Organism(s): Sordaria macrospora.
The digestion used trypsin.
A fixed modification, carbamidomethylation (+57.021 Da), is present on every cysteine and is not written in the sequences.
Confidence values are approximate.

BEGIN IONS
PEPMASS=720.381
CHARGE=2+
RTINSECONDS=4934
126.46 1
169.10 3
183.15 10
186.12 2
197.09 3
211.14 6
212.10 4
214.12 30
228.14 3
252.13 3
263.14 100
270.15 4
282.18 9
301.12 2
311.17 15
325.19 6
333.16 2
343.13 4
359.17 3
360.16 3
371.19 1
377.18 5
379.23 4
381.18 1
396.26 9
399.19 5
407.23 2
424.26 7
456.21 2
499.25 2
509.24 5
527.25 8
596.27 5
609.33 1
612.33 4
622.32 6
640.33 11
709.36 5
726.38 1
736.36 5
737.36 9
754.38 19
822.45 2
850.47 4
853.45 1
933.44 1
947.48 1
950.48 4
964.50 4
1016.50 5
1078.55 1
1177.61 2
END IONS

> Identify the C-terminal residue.
Residue: phenylalanine (F).

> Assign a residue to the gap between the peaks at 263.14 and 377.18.
Measured gap 114.04 versus residue mass 114.04: a match to asparagine (N).

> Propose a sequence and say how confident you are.
VNPLPATEGALNPF 99%

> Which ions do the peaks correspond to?
169.10 (internal PA); 183.15 (internal PL-28); 186.12 (a2); 197.09 (b2-17); 211.14 (internal PL); 212.10 (internal NP); 214.12 (b2); 228.14 (internal LN); 252.13 (internal PAT-18); 263.14 (y2); 270.15 (internal PAT); 282.18 (internal LPA); 311.17 (b3); 325.19 (internal NPL); 359.17 (y3-18); 360.16 (y3-17); 371.19 (internal EGAL); 377.18 (y3); 379.23 (internal PLPA); 396.26 (a4); 399.19 (internal PATE); 407.23 (b4-17); 424.26 (b4); 456.21 (internal PATEG); 527.25 (internal PATEGA); 609.33 (internal PLPATE); 822.45 (b8); 950.48 (b10); 1016.50 (y10); 1177.61 (b12)